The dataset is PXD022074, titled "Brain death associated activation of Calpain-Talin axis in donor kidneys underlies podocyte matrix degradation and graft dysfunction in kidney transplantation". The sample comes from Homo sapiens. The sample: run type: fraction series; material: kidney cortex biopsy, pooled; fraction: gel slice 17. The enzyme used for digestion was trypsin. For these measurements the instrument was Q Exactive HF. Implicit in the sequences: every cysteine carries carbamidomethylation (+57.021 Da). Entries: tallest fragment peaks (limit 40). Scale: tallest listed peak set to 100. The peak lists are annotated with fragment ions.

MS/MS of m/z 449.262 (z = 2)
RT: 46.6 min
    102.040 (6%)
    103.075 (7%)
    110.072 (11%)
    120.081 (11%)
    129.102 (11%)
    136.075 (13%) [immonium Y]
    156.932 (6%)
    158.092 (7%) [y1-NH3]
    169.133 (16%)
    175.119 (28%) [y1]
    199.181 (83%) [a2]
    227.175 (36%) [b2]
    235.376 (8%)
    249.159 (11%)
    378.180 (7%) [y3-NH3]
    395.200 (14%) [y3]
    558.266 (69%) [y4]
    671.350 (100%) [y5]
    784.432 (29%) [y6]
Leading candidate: LLLYGYR
Conf.: high
PTMs: none
Elemental formula: C44H68N10O10
Calculated monoisotopic mass: 896.5120 Da
Intensity explained: 82%
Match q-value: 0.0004
Taxon: Homo sapiens